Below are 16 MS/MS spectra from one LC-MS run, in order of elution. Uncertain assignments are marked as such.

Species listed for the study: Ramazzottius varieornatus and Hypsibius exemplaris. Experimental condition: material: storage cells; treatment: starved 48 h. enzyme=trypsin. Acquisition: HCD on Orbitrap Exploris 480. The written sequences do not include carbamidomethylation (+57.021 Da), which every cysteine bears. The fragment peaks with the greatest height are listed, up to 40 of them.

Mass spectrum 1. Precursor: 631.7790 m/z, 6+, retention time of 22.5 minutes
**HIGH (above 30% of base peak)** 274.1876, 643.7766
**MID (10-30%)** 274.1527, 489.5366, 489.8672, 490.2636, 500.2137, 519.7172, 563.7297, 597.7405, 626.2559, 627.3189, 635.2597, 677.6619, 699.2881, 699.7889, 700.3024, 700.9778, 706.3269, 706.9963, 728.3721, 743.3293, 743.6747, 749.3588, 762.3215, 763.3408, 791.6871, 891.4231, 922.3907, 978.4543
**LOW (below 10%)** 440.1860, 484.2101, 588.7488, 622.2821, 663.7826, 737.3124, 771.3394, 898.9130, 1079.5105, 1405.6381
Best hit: ASEHSSSSHQSSGQSGQSSQHVQEQNTSYTHTDVR
Conf.: 0.90
Molecular formula: C149H229N53O64
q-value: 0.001
Observed mass: 3784.630 Da
Fragment ions: 274.1876 -> y2, 440.1860 -> internal SSHQ, 490.2636 -> y4, 500.2137 -> internal QEQN, 519.7172 -> b10++, 597.7405 -> b12-H2O++, 626.2559 -> b13-H2O++, 627.3189 -> y5, 635.2597 -> b13++, 699.2881 -> b14++, 699.7889 -> b14++ isotope, 706.3269 -> y18+++, 728.3721 -> y6, 762.3215 -> b16-H2O++, 891.4231 -> y7, 898.9130 -> y15-H2O++, 922.3907 -> b19++, 978.4543 -> y8, 1079.5105 -> y9

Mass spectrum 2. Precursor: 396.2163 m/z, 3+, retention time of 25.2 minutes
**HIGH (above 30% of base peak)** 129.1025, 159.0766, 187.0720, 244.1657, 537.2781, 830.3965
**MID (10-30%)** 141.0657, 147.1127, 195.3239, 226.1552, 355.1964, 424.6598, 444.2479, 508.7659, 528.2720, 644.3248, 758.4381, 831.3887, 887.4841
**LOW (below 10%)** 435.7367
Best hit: IGEEGTKVEPK
Conf.: 0.99
Molecular formula: C51H87N13O19
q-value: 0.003
Observed mass: 1185.627 Da
Fragment ions: 129.1025 -> y1-H2O, 141.0657 -> internal GT-H2O, 147.1127 -> y1, 159.0766 -> internal GT, 187.0720 -> internal GE, 226.1552 -> y2-H2O, 244.1657 -> y2, 355.1964 -> y3-H2O, 435.7367 -> y8-NH3++, 444.2479 -> y8++, 508.7659 -> y9++, 528.2720 -> y10-H2O++, 537.2781 -> y10++, 758.4381 -> y7, 887.4841 -> y8

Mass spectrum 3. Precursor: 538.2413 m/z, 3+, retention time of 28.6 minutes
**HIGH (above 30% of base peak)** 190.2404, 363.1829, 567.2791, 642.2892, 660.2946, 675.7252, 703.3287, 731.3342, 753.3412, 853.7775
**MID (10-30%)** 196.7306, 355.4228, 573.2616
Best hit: REAESSAEGEGFSEK
Conf.: 0.90
Molecular formula: C65H101N19O29
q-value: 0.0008
Observed mass: 1611.702 Da
Fragment ions: 363.1829 -> y3, 567.2791 -> y5, 573.2616 -> b5, 642.2892 -> b6-H2O, 660.2946 -> b6, 731.3342 -> b7, 753.3412 -> y7

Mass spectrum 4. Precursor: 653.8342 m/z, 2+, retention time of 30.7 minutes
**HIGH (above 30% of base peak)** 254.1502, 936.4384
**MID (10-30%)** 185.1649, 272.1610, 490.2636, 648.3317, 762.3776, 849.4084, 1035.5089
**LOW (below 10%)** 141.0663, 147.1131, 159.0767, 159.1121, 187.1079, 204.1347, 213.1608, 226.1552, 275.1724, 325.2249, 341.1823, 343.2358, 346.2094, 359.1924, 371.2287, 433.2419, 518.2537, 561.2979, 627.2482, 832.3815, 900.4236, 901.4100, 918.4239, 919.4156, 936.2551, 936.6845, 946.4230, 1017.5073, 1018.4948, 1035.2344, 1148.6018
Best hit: GTLVSSNSAGSAAGK
Conf.: 0.99
Molecular formula: C52H91N17O22
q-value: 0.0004
Observed mass: 1305.654 Da
Fragment ions: 141.0663 -> b2-H2O, 147.1131 -> y1, 159.0767 -> b2, 185.1649 -> internal LV-CO, 187.1079 -> y2-NH3, 204.1347 -> y2, 213.1608 -> internal LV, 254.1502 -> b3-H2O, 272.1610 -> b3, 275.1724 -> y3, 343.2358 -> a4, 346.2094 -> y4, 371.2287 -> b4, 433.2419 -> y5, 490.2636 -> y6, 518.2537 -> y12++, 561.2979 -> y7, 648.3317 -> y8, 762.3776 -> y9, 832.3815 -> y10-NH3, 849.4084 -> y10, 918.4239 -> y11-H2O, 919.4156 -> y11-NH3, 936.4384 -> y11, 1017.5073 -> y12-H2O, 1035.5089 -> y12, 1148.6018 -> y13

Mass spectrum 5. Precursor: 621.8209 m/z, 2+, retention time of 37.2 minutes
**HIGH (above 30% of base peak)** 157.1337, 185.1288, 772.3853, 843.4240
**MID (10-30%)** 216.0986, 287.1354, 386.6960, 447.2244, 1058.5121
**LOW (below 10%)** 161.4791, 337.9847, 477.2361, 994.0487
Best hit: ALSQAPEVNDAK
Conf.: 0.90
Molecular formula: C52H87N15O20
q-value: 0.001
Observed mass: 1241.627 Da
Fragment ions: 157.1337 -> a2, 185.1288 -> b2, 216.0986 -> internal SQ, 287.1354 -> internal SQA, 386.6960 -> y7++, 447.2244 -> y4, 477.2361 -> y9-H2O++, 772.3853 -> y7, 843.4240 -> y8, 1058.5121 -> y10

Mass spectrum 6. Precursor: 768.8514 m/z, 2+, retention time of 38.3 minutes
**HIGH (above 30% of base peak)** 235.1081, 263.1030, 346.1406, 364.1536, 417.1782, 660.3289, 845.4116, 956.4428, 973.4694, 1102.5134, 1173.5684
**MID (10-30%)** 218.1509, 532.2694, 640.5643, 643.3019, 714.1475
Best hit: DFTAEQGQQQDAAK
Conf.: 0.99
Molecular formula: C63H97N19O26
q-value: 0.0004
Observed mass: 1535.688 Da
Fragment ions: 218.1509 -> y2, 235.1081 -> a2, 263.1030 -> b2, 346.1406 -> b3-H2O, 364.1536 -> b3, 417.1782 -> b4-H2O, 532.2694 -> y5, 643.3019 -> y6-NH3, 660.3289 -> y6, 845.4116 -> y8, 956.4428 -> y9-NH3, 973.4694 -> y9, 1102.5134 -> y10, 1173.5684 -> y11

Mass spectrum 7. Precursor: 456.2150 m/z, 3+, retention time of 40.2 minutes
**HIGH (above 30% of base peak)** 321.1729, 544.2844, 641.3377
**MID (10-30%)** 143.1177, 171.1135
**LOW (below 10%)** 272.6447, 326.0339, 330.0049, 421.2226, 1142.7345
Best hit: DVDSAHTPYSFK
Conf.: 0.60
Alternative assignments: another sequence or form, 0.40
Observed mass: 1365.623 Da
Fragment ions: 272.6447 -> y4++, 321.1729 -> y5++, 544.2844 -> y4, 641.3377 -> y5

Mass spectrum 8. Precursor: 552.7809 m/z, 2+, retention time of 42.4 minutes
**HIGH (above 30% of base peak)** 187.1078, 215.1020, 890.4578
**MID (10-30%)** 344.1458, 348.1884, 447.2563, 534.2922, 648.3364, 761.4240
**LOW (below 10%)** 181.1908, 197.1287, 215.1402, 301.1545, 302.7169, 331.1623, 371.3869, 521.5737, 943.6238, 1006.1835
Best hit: DVELNSVNSK
Conf.: 0.99
Molecular formula: C45H77N13O19
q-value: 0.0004
Observed mass: 1103.547 Da
Fragment ions: 187.1078 -> a2, 215.1020 -> b2, 331.1623 -> y3-NH3, 344.1458 -> b3, 348.1884 -> y3, 447.2563 -> y4, 534.2922 -> y5, 648.3364 -> y6, 761.4240 -> y7, 890.4578 -> y8

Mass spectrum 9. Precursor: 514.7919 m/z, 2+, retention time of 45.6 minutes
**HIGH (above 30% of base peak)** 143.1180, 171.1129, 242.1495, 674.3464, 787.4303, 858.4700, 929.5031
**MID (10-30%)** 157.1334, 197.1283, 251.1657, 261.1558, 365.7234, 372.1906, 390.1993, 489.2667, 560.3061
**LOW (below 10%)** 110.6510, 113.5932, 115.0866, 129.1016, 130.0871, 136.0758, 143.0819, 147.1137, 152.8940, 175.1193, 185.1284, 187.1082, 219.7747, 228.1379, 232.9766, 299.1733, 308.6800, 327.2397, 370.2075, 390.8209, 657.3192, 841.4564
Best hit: VAALNAVEGGK
Conf.: 0.99
Molecular formula: C44H77N13O15
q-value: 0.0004
Observed mass: 1027.569 Da
Fragment ions: 115.0866 -> internal AA-CO, 129.1016 -> y1-H2O, 130.0871 -> y1-NH3, 143.0819 -> internal AA, 143.1180 -> a2, 147.1137 -> y1, 157.1334 -> internal AL-CO, 171.1129 -> b2, 185.1284 -> internal AL, 187.1082 -> y2-NH3, 242.1495 -> b3, 261.1558 -> y3, 299.1733 -> internal ALN, 370.2075 -> internal AALN, 372.1906 -> y4-H2O, 390.1993 -> y4, 489.2667 -> y5, 560.3061 -> y6, 657.3192 -> y7-NH3, 674.3464 -> y7, 787.4303 -> y8, 858.4700 -> y9, 929.5031 -> y10

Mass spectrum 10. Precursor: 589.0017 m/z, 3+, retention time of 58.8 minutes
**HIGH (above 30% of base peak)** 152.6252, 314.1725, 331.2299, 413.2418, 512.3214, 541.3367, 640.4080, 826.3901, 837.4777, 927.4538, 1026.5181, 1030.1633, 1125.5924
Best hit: KVDVVVVVSEHQDLAK
Conf.: 0.90
Molecular formula: C78H133N21O25
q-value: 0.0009
Observed mass: 1763.983 Da
Fragment ions: 314.1725 -> internal VDV, 331.2299 -> y3, 413.2418 -> internal VDVV, 541.3367 -> b5, 640.4080 -> b6, 927.4538 -> y8, 1026.5181 -> y9, 1125.5924 -> y10

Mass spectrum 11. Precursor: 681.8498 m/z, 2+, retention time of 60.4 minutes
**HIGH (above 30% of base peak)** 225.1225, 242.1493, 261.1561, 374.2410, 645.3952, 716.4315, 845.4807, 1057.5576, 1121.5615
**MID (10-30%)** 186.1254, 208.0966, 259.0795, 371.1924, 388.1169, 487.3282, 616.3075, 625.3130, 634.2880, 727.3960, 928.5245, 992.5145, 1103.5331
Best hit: LQEM[+15.9949]EASALIGGK
Conf.: 0.99
Molecular formula: C57H99N15O21S
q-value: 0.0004
Observed mass: 1361.685 Da
Fragment ions: 186.1254 -> y2-H2O, 225.1225 -> b2-NH3, 242.1493 -> b2, 261.1561 -> y3, 371.1924 -> b3, 374.2410 -> y4, 487.3282 -> y5, 616.3075 -> y12-H2O++, 625.3130 -> y12++, 645.3952 -> y7, 716.4315 -> y8, 845.4807 -> y9, 992.5145 -> y10, 1057.5576 -> y11-CH4SO, 1103.5331 -> y11-H2O, 1121.5615 -> y11

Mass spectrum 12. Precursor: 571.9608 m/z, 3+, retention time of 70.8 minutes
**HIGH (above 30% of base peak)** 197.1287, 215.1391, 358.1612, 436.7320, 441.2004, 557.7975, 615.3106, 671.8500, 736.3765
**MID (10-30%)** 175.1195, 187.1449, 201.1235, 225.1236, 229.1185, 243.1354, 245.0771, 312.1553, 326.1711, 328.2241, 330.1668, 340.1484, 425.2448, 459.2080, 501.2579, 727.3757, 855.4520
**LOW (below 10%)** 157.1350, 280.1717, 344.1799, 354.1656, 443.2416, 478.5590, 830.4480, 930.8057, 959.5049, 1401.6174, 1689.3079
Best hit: EIEIDIEPTDRVER
Conf.: 0.99
Molecular formula: C72H120N20O28
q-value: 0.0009
Observed mass: 1712.861 Da
Fragment ions: 175.1195 -> y1, 201.1235 -> internal ID-CO, 215.1391 -> a2, 225.1236 -> b2-H2O, 229.1185 -> internal ID, 243.1354 -> b2, 280.1717 -> y4++, 340.1484 -> internal EID-H2O, 344.1799 -> a3, 354.1656 -> b3-H2O, 358.1612 -> internal EID, 436.7320 -> y7++, 501.2579 -> y8++, 557.7975 -> y9++, 615.3106 -> y10++, 671.8500 -> y11++, 727.3757 -> y12-H2O++, 736.3765 -> y12++

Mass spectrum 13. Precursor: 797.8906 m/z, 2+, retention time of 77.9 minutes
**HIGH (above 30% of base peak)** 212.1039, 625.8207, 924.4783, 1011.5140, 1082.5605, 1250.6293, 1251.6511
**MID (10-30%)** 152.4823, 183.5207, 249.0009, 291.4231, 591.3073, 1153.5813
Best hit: GTADPAASGYLSEISR
Conf.: 0.90
Molecular formula: C67H107N19O26
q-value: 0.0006
Observed mass: 1593.767 Da
Fragment ions: 212.1039 -> b3-H2O, 591.3073 -> y5, 625.8207 -> y12++, 924.4783 -> y8, 1011.5140 -> y9, 1082.5605 -> y10, 1153.5813 -> y11, 1250.6293 -> y12

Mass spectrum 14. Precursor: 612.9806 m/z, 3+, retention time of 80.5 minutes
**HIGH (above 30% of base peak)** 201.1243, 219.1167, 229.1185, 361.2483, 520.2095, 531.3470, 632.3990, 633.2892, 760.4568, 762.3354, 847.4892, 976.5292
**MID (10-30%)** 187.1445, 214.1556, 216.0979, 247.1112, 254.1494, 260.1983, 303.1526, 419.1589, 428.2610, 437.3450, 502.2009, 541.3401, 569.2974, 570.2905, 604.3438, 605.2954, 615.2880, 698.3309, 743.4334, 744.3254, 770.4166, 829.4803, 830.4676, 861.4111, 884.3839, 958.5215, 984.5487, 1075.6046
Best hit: M[+15.9949]VGDTIEVESQTGITLK
Conf.: 0.99
Molecular formula: C77H133N19O30S
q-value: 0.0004
Observed mass: 1835.920 Da
Fragment ions: 201.1243 -> internal EV-CO, 216.0979 -> internal SQ, 219.1167 -> a2, 229.1185 -> internal EV, 247.1112 -> b2, 260.1983 -> y2, 361.2483 -> y3, 419.1589 -> b4, 502.2009 -> b5-H2O, 520.2095 -> b5, 531.3470 -> y5, 569.2974 -> b6-CH4SO, 605.2954 -> a6, 615.2880 -> b6-H2O, 632.3990 -> y6, 633.2892 -> b6, 743.4334 -> y7-NH3, 744.3254 -> b7-H2O, 760.4568 -> y7, 762.3354 -> b7, 829.4803 -> y8-H2O, 830.4676 -> y8-NH3, 847.4892 -> y8, 861.4111 -> b8, 958.5215 -> y9-H2O, 976.5292 -> y9, 1075.6046 -> y10

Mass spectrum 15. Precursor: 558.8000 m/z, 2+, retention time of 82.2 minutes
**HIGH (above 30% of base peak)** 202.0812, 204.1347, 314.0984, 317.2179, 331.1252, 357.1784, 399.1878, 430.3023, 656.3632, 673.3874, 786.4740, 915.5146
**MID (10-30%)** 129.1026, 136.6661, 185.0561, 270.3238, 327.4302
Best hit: SNEIQDLLGK
Conf.: 0.99
Molecular formula: C47H81N13O18
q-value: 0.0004
Observed mass: 1115.585 Da
Fragment ions: 129.1026 -> y1-H2O, 185.0561 -> b2-NH3, 202.0812 -> b2, 204.1347 -> y2, 314.0984 -> b3-NH3, 317.2179 -> y3, 331.1252 -> b3, 357.1784 -> internal NEI, 430.3023 -> y4, 656.3632 -> y6-NH3, 673.3874 -> y6, 786.4740 -> y7, 915.5146 -> y8

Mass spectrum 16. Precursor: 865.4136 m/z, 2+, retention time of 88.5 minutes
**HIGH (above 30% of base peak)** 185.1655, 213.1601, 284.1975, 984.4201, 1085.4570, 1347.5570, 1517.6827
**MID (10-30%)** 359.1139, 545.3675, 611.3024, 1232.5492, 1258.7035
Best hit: VIAVDFTEDESVYDK
Conf.: 0.99
Molecular formula: C77H116N16O29
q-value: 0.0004
Observed mass: 1728.813 Da
Fragment ions: 185.1655 -> a2, 213.1601 -> b2, 284.1975 -> b3, 611.3024 -> y5, 984.4201 -> y8, 1085.4570 -> y9, 1232.5492 -> y10, 1347.5570 -> y11, 1517.6827 -> y13